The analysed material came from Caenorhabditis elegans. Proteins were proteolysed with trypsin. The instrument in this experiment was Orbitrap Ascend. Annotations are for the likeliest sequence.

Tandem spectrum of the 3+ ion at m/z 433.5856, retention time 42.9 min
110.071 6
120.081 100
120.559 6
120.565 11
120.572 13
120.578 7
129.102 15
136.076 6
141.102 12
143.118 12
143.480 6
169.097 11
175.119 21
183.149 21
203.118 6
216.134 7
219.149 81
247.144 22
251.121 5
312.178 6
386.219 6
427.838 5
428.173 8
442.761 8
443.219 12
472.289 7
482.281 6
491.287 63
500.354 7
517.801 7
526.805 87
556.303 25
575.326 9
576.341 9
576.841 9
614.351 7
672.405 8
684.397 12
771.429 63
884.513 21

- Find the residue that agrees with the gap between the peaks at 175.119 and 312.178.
  The match is histidine (H): gap 137.059, residue mass 137.059.

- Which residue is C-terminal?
  Arginine, i.e. R.

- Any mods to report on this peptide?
  No.

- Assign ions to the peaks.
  {"110.07": "immonium H", "120.08": "immonium F", "141.10": "int(AP-CO)", "169.10": "int(AP)", "175.12": "y1", "216.13": "int(SK)", "219.15": "a2", "247.14": "b2", "312.18": "y2", "386.22": "y6(2+)", "442.76": "y7(2+)", "443.22": "y3", "482.28": "y8-H2O(2+)", "491.29": "y8(2+)", "517.80": "y9-H2O(2+)", "526.81": "y9(2+)", "556.30": "y4", "576.34": "y10(2+)", "576.84": "y10(2+) iso1", "684.40": "y5", "771.43": "y6", "884.51": "y7"}

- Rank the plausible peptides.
  FVAPISKLMHR
Conf.: near certain

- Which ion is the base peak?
  m/z 120.081 is assigned as immonium F, that is, the immonium ion of phenylalanine.

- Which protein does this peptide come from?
  Chromosome condensation protein dpy-27 (dpy-27, P48996), residues 272 to 282.